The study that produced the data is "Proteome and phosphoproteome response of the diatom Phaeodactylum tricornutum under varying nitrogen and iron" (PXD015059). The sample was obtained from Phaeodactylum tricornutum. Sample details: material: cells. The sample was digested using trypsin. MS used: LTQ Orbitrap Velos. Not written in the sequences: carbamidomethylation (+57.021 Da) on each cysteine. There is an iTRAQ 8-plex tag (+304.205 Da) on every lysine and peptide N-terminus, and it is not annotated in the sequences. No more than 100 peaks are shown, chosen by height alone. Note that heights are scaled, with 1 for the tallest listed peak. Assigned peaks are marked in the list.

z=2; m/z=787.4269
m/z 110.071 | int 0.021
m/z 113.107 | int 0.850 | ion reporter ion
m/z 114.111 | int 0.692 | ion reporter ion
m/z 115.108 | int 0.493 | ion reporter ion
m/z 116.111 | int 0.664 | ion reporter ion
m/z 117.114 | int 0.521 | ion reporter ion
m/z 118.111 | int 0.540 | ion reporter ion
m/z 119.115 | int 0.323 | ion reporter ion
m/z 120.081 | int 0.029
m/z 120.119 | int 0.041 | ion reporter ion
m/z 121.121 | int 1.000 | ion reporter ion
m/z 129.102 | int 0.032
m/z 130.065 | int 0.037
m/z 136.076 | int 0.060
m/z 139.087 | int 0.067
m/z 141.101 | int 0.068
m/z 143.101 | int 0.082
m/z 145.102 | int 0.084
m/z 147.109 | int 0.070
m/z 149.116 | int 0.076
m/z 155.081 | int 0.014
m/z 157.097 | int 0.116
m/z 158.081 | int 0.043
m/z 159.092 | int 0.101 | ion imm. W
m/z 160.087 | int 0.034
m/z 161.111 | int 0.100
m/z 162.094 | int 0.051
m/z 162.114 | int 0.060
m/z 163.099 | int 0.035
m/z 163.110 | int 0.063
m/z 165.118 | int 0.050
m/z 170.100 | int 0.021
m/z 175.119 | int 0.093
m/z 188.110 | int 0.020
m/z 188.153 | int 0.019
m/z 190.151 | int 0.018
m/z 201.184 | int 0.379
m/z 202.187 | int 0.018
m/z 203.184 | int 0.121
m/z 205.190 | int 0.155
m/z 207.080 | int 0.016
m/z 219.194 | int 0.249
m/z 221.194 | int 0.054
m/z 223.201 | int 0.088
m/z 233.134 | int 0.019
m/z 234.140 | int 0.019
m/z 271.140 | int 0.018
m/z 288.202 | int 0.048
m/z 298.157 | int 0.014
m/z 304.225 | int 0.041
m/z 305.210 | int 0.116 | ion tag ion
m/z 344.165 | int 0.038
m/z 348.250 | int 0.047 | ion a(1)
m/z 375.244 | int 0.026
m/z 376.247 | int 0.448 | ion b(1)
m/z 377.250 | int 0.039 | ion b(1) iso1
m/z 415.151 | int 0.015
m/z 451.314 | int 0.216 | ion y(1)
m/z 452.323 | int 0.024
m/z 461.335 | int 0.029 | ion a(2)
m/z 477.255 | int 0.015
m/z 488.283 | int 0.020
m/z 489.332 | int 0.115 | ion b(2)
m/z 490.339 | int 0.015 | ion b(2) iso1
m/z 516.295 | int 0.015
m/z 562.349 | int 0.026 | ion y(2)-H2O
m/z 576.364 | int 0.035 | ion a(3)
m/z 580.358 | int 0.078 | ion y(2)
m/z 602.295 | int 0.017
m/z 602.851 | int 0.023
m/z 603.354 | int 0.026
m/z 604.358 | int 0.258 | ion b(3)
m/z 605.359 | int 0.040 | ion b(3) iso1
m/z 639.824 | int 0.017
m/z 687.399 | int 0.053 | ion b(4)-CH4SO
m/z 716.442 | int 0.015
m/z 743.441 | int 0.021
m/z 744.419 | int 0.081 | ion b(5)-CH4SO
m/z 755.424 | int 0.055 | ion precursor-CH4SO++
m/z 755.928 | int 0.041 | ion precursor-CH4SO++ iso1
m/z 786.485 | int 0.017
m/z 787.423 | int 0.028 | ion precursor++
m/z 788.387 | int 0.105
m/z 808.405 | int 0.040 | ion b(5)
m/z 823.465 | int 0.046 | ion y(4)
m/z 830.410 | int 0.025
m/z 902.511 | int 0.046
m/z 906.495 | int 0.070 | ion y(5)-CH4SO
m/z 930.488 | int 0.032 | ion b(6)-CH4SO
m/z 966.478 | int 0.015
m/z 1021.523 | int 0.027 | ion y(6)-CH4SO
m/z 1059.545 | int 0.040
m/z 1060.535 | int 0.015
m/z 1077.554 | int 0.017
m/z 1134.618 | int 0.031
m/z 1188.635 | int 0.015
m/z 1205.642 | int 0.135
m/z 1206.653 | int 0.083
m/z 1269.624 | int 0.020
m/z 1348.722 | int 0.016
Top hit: ALDM(+15.99)GWEK [very strong]
Mods: oxidation on M4; Molecular formula: C56[13C]14H112N16[15N]2O20S; Bonds covered: 7 of 7; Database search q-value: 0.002; Measured neutral mass: 1572.839 Da; Order not shown by the fragments: none